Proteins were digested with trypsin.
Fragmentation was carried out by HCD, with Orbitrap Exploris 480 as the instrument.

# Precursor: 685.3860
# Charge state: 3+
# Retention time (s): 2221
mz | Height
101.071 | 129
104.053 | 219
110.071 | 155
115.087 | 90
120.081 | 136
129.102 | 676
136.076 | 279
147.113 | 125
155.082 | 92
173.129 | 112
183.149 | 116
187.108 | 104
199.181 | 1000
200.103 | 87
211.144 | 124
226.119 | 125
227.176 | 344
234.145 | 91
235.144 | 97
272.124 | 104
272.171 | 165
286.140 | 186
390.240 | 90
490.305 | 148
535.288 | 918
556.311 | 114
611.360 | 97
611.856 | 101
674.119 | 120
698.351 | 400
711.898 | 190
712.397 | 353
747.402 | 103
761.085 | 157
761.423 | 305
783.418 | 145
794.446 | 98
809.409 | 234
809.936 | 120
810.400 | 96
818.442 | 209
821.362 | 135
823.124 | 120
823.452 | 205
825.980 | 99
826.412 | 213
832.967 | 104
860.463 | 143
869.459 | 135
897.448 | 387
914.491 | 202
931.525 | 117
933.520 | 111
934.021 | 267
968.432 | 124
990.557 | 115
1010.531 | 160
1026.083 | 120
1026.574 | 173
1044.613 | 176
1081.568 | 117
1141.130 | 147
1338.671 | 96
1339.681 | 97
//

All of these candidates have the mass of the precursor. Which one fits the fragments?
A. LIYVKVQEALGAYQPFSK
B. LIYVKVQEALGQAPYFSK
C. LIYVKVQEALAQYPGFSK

Option: C; peptide: LIYVKVQEALAQYPGFSK. Looking at matched b and y ions, we get 12 for A, 12 for B and 14 for C.

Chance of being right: 99%
Ions assigned: 101.071 -> imm Q | 120.081 -> imm F | 129.102 -> y1-H2O | 136.076 -> imm Y | 147.113 -> y1 | 155.082 -> int. PG | 199.181 -> a2 | 200.103 -> int. AQ | 227.176 -> b2 | 234.145 -> y2 | 390.240 -> b3 | 490.305 -> int. YVKV | 535.288 -> y5 | 698.351 -> y6 | 783.418 -> y14++ | 826.412 -> y7 | 897.448 -> y8 | 914.491 -> y16++ | 1010.531 -> y9 | 1044.613 -> b9 | 1081.568 -> y10 | 1338.671 -> y12 | 1339.681 -> y12 13C